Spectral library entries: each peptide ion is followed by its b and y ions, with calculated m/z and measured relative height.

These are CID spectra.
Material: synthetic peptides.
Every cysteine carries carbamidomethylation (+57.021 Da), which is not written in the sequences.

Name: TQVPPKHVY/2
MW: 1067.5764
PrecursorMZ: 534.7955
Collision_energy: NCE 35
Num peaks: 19
182.081 5 y1
230.114 54 b2
281.150 7 y2
326.195 1 b6^2
329.182 31 b3
370.708 3 y6^2
394.724 9 b7^2
418.208 4 y3
420.242 6 y7^2
444.259 55 b8^2
484.272 1 y8^2
523.287 3 b5
546.303 1 y4
643.356 4 y5
651.382 1 b6
740.409 100 y6
788.441 10 b7
839.477 24 y7
887.510 3 b8

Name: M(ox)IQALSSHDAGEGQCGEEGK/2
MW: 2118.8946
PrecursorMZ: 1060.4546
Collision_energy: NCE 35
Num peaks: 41
333.177 7 y3
389.185 10 b3
460.222 23 b4
519.241 12 y5
564.261 3 b11^2
573.307 15 b5
660.339 5 b6
679.272 18 y6
721.322 6 b14^2
730.789 3 y14^2
747.371 7 b7
774.305 11 y15^2
801.338 5 b15^2
807.330 22 y7
864.352 86 y8
866.366 22 y17^2
884.429 6 b8
894.370 8 b17^2
930.395 8 y18^2
958.891 10 b18^2
986.937 11 y19^2
987.402 11 b19^2
993.394 13 y9
999.456 58 b9
1050.416 51 y10
1070.494 8 b10
1121.453 100 y11
1127.515 9 b11
1236.480 42 y12
1256.558 42 b12
1373.539 36 y13
1441.638 22 b14
1460.571 38 y14
1547.603 63 y15
1601.668 6 b15
1658.690 4 b16
1660.687 11 y16
1731.724 18 y17
1787.732 14 b17
1916.775 7 b18
1973.796 1 b19

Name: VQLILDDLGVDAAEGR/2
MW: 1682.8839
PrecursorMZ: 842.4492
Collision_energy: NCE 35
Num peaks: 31
232.140 1 y2
341.218 18 b3
361.183 9 y3
432.220 10 y4
444.233 1 y9^2
454.302 16 b4
503.257 15 y5
559.260 1 y11^2
567.386 11 b5
615.802 1 y12^2
618.284 62 y6
672.344 1 y13^2
682.413 11 b6
717.353 25 y7
728.886 13 y14^2
774.374 100 y8
797.440 20 b7
887.458 21 y9
910.524 36 b8
967.546 17 b9
1002.485 26 y10
1066.614 36 b10
1117.512 62 y11
1181.641 11 b11
1230.596 83 y12
1252.678 10 b12
1323.715 12 b13
1343.680 27 y13
1452.758 12 b14
1456.764 25 y14
1509.780 2 b15

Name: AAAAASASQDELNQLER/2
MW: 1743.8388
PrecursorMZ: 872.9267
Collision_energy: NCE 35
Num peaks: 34
285.156 6 b4
304.162 15 y2
356.193 10 b5
417.246 28 y3
443.225 10 b6
514.262 18 b7
545.304 31 y4
601.294 9 b8
616.299 1 y10^2
651.818 1 y11^2
659.347 85 y5
695.334 4 y12^2
729.353 18 b9
730.852 8 y13^2
766.371 14 y14^2
772.431 36 y6
801.890 14 y15^2
837.408 4 y16^2
844.380 21 b10
901.474 26 y7
973.422 15 b11
1016.501 66 y8
1086.506 35 b12
1144.559 32 y9
1200.549 15 b13
1231.591 100 y10
1302.628 31 y11
1328.608 23 b14
1389.661 42 y12
1441.692 21 b15
1460.698 11 y13
1531.735 1 y14
1570.734 21 b16
1673.809 1 y16

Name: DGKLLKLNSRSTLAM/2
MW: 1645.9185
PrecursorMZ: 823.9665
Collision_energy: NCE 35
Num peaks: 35
301.151 3 b3
334.180 1 y3
383.200 1 y7^2
414.235 21 b4
435.227 1 y4
440.221 1 y8^2
485.290 1 b9^2
522.259 1 y5
527.319 25 b5
560.811 2 y10^2
563.341 2 b10^2
606.857 2 b11^2
617.353 3 y11^2
655.414 7 b6
657.380 12 b12^2
673.895 9 y12^2
678.360 6 y6
713.922 55 b13^2
737.942 8 y13^2
749.441 100 b14^2
765.392 13 y7
766.453 72 y14^2
768.498 14 b7
879.435 35 y8
882.541 6 b8
969.573 3 b9
992.519 62 y9
1120.614 50 y10
1125.674 5 b10
1212.706 1 b11
1233.698 28 y11
1313.754 1 b12
1346.782 9 y12
1426.838 1 b13
1497.875 1 b14